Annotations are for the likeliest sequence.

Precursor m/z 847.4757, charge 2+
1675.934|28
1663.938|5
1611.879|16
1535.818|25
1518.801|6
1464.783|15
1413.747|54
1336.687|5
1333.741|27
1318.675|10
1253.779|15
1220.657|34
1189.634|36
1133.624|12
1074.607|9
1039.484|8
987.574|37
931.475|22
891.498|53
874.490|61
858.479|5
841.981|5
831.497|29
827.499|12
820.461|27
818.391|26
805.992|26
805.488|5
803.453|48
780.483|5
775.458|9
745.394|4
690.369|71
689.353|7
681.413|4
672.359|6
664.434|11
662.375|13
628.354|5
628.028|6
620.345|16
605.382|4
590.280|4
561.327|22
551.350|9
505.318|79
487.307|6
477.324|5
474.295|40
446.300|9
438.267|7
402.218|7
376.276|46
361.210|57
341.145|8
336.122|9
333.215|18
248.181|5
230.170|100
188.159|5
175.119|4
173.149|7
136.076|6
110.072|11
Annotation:
tag ion 230.170
y2 505.318
b4 690.369
b6 874.490
b1 361.210
y6 891.498
b5 803.453
y1 376.276
b2 474.295
b7 987.574
b9 1189.634
y9 1220.657
y5 820.461
y10 1333.741
b3 561.327
a1 333.215
y3 620.345
a4 662.375
y8 1133.624
b10 1318.675
a5 775.458
a2 446.300
b8 1074.607
y5-NH3++ 402.218
b4-H2O 672.359
y2-H2O 487.307
Top hit: [+229.1629]-MLSEIAISDEK[+229.1629], secure, 99%
Formula: C68[13C]8H130N14[15N]2O24S; Theoretical neutral mass: 1692.9374 Da; Mass error: -0.3 ppm; Cleavages seen: 10 of 10; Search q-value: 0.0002; Source protein: Large ribosomal subunit protein bL20 (rplT, P66107); Protein positions: 94-104; Organism: Staphylococcus aureus; Measured neutral mass: 1692.937 Da; Order taken from the database: none

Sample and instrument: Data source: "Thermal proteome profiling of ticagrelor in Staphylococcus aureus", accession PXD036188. Species of origin: Staphylococcus aureus. Protease for the digest: trypsin. MS/MS acquired on Q Exactive.